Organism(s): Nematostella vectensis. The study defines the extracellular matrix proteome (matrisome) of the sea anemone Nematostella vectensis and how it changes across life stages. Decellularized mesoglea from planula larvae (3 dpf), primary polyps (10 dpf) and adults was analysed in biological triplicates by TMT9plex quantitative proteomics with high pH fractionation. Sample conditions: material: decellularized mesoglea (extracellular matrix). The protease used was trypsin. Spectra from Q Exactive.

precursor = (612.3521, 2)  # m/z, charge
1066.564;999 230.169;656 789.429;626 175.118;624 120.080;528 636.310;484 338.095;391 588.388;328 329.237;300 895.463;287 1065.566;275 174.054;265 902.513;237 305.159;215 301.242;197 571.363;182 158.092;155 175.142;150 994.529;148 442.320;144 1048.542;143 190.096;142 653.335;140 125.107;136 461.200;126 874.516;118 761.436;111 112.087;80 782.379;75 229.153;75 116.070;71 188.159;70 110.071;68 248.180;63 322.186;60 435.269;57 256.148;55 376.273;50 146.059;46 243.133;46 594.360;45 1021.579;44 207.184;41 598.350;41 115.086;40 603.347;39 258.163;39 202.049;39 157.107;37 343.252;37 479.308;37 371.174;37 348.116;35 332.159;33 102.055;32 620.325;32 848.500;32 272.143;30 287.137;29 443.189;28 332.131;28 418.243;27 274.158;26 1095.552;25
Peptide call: [TMT6plex]-VLEW[Dioxidation]IFR
Confidence: 90%
Mods: a TMT 6/10/11-plex tag on the N-terminus and dioxidation on W4; Molecular formula: C56[13C]4H91N12[15N]O14; Calculated monoisotopic mass: 1222.6913 Da; Precursor mass error: -1.3 ppm; Intensity explained: 58%; Cleavages seen: 6 of 6; Species: Nematostella vectensis
Ions assigned: [(230.169, "cleaved tag"), (789.429, "b4"), (175.118, "y1"), (120.080, "imm(F)"), (636.310, "y4-NH3"), (329.237, "b1"), (895.463, "y6"), (902.513, "b5"), (305.159, "y2-NH3"), (301.242, "a1"), (571.363, "b3"), (158.092, "y1-NH3"), (442.320, "b2"), (653.335, "y4"), (461.200, "LEW[Dioxidation] internal"), (874.516, "a5"), (761.436, "a4"), (112.087, "imm(R-NH3)"), (782.379, "y5"), (322.186, "y2"), (435.269, "y3"), (243.133, "LE internal"), (603.347, "prec-H2O++"), (157.107, "y1-H2O"), (348.116, "EW[Dioxidation] internal"), (332.159, "W[Dioxidation]I internal"), (102.055, "imm(E)"), (443.189, "LEW[Dioxidation]-H2O internal"), (418.243, "y3-NH3")]